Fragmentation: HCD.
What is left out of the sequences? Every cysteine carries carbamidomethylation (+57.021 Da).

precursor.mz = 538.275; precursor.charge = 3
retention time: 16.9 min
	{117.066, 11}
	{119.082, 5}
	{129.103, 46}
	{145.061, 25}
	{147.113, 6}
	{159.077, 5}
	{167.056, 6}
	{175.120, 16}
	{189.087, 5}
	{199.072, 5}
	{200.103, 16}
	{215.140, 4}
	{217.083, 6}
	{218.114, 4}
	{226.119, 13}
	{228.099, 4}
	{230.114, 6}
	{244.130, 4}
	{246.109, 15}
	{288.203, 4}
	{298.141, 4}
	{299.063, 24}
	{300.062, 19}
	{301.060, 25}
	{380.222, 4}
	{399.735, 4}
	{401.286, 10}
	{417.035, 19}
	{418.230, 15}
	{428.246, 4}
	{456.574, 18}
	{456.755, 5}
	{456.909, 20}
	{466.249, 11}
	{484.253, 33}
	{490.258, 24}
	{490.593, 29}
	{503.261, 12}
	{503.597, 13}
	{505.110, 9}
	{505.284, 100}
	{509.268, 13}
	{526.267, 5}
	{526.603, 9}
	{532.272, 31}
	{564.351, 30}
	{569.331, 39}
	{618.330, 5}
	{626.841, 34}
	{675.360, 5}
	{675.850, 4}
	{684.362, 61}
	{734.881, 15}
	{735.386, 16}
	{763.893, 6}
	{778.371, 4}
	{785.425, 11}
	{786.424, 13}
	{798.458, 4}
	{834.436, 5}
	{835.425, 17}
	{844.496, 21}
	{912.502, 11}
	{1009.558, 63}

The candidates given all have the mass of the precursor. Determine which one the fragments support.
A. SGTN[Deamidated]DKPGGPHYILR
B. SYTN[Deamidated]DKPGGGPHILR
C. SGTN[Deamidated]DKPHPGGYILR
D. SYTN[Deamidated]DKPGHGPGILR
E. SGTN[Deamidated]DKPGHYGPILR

A. Matched b and y fragment ions: 17 for A, 3 for B, 14 for C, 3 for D and 14 for E.

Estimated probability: 99%
Ion assignments:
ion	m/z
y1	175.12
y2	288.20
y3	401.29
y4	564.35
y6	798.46
y6 2+	399.74
y7 2+	428.25
y8	912.50
y8 2+	456.76
y9	1009.56
y9 2+	505.28
y10 2+	569.33
y11 2+	626.84
y12 2+	684.36
y12 3+	456.57
y13 2+	734.88
y13 3+	490.26
b2	145.06
b3	246.11
y11-NH3 2+	618.33
y12-NH3 2+	675.85
b3-H2O	228.10
a2	117.07
a3	218.11
parent-H2O 3+	532.27
internal-GT	159.08
internal-TN[Deamidated]-CO	189.09
internal-TN[Deamidated]-H2O	199.07
internal-TN[Deamidated]	217.08
internal-DK	244.13
y12 3+ iso1	456.91
y13 3+ iso1	490.59
y13 2+ iso1	735.39